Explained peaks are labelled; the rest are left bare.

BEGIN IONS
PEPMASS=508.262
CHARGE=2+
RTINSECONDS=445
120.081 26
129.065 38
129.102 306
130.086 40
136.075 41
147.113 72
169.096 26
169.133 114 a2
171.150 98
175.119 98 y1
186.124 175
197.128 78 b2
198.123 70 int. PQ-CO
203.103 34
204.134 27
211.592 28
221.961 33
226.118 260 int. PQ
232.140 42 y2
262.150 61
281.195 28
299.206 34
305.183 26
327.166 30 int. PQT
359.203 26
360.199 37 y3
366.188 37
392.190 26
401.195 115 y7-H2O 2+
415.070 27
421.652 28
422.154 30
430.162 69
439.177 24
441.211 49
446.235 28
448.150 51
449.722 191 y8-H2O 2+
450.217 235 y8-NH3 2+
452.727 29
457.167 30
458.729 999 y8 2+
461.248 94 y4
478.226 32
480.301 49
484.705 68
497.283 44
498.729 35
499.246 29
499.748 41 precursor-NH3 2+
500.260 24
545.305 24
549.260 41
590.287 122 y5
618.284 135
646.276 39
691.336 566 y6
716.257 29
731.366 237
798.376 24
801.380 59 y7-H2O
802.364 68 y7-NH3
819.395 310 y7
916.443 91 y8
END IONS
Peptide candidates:
* VPQTETQGR	0.99
Chemical formula: C41H70N14O16 | Calculated mass: 1014.5094 Da | Matched intensity: 61% | Bonds covered: 8 of 8

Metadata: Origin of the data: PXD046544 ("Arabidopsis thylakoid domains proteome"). organism=Arabidopsis thaliana. The study maps the protein composition of thylakoid membrane domains (grana, grana margins or connecting domain, curvature, stroma lamellae) in Arabidopsis. Thylakoids were fractionated by digitonin solubilisation and differential centrifugation, and fractions were analysed by shotgun proteomics. The two runs here are a grana and a stroma lamellae fraction. Thylakoids from rosettes solubilised with digitonin, fractions pelleted by differential centrifugation; short SDS-PAGE, in-gel trypsin digestion; C18 nanoLC 60 min gradient, Q Exactive HF data-dependent MS/MS, iRT peptides spiked. Recorded for this sample: strain: Col-0; genotype: wild type; material: thylakoid stroma lamellae fraction. The proteins underwent trypsin digestion. The experiment used HCD for fragmentation.